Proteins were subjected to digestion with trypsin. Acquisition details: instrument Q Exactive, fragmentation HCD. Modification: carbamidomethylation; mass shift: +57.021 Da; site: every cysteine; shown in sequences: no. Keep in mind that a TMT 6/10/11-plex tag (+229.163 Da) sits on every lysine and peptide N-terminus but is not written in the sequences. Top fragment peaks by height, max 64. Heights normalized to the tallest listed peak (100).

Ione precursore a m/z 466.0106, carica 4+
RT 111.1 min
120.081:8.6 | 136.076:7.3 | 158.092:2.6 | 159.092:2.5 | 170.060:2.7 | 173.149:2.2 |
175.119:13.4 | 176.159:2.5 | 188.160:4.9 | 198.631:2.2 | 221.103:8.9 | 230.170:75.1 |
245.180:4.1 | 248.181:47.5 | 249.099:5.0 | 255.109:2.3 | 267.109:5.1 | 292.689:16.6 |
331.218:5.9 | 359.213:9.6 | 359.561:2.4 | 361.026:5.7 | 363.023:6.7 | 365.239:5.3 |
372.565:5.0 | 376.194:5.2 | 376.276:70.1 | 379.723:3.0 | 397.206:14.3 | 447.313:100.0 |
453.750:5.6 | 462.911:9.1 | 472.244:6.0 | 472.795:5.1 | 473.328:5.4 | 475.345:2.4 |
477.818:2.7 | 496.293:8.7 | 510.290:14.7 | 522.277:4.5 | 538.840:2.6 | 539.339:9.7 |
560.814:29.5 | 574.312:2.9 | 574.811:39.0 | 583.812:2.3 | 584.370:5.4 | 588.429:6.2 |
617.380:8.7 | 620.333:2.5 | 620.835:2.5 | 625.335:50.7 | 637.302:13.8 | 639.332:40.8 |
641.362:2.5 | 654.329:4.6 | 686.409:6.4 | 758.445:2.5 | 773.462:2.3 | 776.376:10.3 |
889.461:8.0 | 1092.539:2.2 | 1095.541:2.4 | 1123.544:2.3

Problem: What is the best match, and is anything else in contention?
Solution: EYDRLLEEHAK
Match probability: 0.99
Not ruled out: none in contention

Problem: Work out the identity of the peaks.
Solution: y1 +K at 376.28 | y2 +A at 447.31 | y3 +H at 584.37 | y3²⁺ at 292.69 | b1 +E at 359.21 | b2 +Y at 522.28 | b3 +D at 637.30 | b4²⁺ +R at 397.21 | b5²⁺ +L at 453.75 | b6²⁺ +L at 510.29 | b7²⁺ +E at 574.81 | b8²⁺ +E at 639.33 | b9³⁺ +H at 472.24 | b4-NH3 at 776.38 | b5-NH3 at 889.46 | a1 at 331.22 | EH-H2O internal at 249.10 | EH internal at 267.11 | imm Y at 136.08 | cleaved tag at 230.17

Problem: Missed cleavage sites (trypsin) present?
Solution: Cleavage was missed after R4, for a total of 1.

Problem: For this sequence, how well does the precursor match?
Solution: The calculated m/z is 466.0110, so the error is -0.8 ppm.